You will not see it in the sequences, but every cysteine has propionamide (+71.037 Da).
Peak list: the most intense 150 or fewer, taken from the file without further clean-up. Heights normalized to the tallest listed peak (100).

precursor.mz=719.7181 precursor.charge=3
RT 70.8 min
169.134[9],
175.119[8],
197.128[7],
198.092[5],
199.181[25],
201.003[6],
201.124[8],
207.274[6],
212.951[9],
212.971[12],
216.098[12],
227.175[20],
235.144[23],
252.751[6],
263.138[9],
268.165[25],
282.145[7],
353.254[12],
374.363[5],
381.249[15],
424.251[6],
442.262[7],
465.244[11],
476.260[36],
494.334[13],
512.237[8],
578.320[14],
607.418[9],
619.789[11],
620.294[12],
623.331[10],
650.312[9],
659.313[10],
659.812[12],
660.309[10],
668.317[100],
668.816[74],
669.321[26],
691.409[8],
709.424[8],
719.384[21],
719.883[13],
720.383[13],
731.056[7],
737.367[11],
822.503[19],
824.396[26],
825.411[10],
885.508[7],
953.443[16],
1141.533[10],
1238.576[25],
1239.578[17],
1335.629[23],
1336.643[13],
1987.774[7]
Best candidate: LLSQPVALPPSTESNFPGFR
ID confidence: secure, 99%
Close rivals: n/a
Mods: none | Molecular formula: C99H153N25O29 | Calculated mass: 2156.1266 Da | Precursor error: +2.7 ppm | Share of listed intensity explained: 74% | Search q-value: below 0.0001 | Neutral mass: 2156.132 Da | Order not fixed by the main ion series: S3-Q4, P5-A7, S11-T12, P17-F19
What each peak is: 175.119 is y1+, 476.260 is y4+, 623.331 is y5+, 737.367 is y6+, 824.396 is y7+, 953.443 is y8+, 1141.533 is y10+, 1238.576 is y11+, 619.789 is y11++, 1335.629 is y12+, 668.317 is y12++, 227.175 is b2+, 442.262 is b4+, 709.424 is b7+, 822.503 is b8+, 659.313 is y12-H2O++, 659.812 is y12-NH3++, 424.251 is b4-H2O+, 691.409 is b7-H2O+, 199.181 is a2+, 169.134 is internal-PV-CO, 197.128 is internal-PV, 201.124 is internal-LS, 216.098 is internal-SQ, 268.165 is internal-PVA, 282.145 is internal-PPS, 381.249 is internal-PVAL, 512.237 is internal-PPSTE, 620.294 is y11++ iso1, 660.309 is y12-NH3++ iso1, 668.816 is y12++ iso1, 669.321 is y12++ iso2, 1239.578 is y11+ iso1, 1336.643 is y12+ iso1

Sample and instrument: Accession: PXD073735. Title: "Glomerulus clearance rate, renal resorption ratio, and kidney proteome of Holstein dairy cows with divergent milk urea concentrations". The sample was sourced from Bos taurus. Experimental condition: strain: German Holstein; material: kidney cortex and medulla; medium: total mixed ration, 15% crude protein. Enzymatic digestion was performed using trypsin. Source instrument: Q Exactive HF.